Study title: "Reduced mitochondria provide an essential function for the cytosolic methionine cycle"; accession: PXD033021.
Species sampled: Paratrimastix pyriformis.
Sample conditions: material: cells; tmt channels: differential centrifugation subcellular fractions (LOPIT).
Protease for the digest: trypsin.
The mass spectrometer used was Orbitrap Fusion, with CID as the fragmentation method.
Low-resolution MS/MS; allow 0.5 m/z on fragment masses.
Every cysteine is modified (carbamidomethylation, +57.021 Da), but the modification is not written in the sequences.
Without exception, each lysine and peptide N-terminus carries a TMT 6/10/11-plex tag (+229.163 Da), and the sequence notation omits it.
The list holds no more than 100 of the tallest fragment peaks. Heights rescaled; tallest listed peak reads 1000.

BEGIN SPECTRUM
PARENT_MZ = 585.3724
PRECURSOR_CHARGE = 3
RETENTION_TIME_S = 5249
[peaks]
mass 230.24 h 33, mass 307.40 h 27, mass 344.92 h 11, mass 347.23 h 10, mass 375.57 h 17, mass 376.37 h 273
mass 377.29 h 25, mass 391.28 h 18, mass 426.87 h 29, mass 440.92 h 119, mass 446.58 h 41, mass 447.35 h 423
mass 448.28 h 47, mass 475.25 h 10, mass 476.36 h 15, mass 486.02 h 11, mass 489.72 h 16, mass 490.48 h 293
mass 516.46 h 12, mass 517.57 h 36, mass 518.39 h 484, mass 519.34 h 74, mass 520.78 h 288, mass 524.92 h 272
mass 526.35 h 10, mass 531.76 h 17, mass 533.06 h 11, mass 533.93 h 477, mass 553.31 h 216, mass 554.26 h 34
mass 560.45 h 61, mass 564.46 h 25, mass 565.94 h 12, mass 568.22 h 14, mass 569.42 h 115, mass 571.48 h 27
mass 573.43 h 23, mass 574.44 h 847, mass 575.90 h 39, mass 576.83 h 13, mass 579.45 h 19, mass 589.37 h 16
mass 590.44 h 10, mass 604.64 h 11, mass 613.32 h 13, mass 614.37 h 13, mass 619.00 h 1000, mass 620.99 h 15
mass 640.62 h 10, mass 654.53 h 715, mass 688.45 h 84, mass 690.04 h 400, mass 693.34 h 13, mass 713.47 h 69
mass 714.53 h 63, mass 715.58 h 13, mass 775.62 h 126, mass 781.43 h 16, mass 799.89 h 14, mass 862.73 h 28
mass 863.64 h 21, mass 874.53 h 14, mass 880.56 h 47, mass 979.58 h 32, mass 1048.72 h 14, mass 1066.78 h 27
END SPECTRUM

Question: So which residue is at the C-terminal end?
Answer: Lysine, K.

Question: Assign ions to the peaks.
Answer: 376.37 y1, 447.35 y2, 518.39 y3, 688.45 y5, 775.62 y6, 307.40 b4(2+), 880.56 b7, 440.92 b7(2+), 979.58 b8, 490.48 b8(2+), 1066.78 b9, 533.93 b9(2+), 619.00 b11(2+), 654.53 b12(2+), 690.04 b13(2+), 524.92 b9-H2O(2+), 574.44 b10-H2O(2+), 377.29 y1 M+1, 448.28 y2 M+1, 519.34 y3 M+1

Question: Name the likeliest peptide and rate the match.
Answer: RGGLPAVVSVAAAK
Conf.: 0.99

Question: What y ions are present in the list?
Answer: y1, y2, y3, y5 and y6.

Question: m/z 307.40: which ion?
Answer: mz=307.40; ion=b4(2+); description=the first 4 residues (RGGL), charge 2+

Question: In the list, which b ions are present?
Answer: b4, b7, b8, b9, b11, b12 and b13.

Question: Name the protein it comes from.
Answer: Narbonolide/10-deoxymethynolide synthase PikA1 (PAPYR_8948, A0ABQ8U9J5), residues 6290 to 6303.